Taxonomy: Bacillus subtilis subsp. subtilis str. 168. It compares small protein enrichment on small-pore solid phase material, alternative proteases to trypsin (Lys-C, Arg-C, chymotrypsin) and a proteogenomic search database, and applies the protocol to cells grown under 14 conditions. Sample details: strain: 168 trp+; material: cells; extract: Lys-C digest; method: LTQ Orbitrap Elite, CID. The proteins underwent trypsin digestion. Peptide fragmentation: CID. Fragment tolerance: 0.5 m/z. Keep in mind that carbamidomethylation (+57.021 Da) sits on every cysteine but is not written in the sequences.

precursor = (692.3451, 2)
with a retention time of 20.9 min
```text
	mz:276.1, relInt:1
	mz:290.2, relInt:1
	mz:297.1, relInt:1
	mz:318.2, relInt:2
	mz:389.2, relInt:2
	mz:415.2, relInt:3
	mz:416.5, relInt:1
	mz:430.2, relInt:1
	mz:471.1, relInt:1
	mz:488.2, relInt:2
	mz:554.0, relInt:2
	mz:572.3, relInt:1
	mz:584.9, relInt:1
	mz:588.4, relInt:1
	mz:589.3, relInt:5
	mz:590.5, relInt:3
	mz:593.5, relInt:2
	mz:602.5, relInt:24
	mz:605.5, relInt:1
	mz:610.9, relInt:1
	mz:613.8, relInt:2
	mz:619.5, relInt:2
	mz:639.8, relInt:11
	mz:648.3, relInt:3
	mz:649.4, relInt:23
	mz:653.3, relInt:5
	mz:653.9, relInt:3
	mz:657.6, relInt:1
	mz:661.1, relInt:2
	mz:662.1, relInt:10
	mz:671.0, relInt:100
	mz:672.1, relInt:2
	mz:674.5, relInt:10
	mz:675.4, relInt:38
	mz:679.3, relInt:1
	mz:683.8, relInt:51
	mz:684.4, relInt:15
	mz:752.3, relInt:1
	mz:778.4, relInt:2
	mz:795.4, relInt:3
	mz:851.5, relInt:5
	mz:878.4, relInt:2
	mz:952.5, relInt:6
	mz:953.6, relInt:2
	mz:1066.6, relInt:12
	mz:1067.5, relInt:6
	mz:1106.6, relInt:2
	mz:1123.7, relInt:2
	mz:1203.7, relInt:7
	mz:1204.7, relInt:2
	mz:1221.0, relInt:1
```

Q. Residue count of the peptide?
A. Peptide length = 11 residues.

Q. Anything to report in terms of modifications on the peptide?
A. Yes, this peptide has carbamylation on the N-terminus.

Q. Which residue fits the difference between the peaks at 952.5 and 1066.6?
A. The spacing comes out at 114.1. That corresponds to asparagine (N), residue mass 114.0.

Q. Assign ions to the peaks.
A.
| m/z | ion |
|---|---|
| 683.8 | precursor-H2O++ |
| 602.5 | y_10++ |
| 1066.6 | y_9 |
| 1203.7 | y_10 |
| 952.5 | y_8 |
| 1067.5 | y_9 isotope |
| 851.5 | y_7 |
| 589.3 | y_5 |
| 795.4 | b_6 |
| 415.2 | b_3-NH3 |
| 1106.6 | b_9-NH3 |
| 778.4 | b_6-NH3 |
| 1123.7 | b_9 |
| 318.2 | b_2 |
| 1204.7 | y_10 isotope |
| 953.6 | y_8 isotope |

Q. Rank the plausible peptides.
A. [+43.0058]-HHNTYVTNLNK 90%

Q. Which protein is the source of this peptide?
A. Superoxide dismutase [Mn] (sodA, P54375), residues 31 to 41.

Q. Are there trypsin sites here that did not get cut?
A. No, none.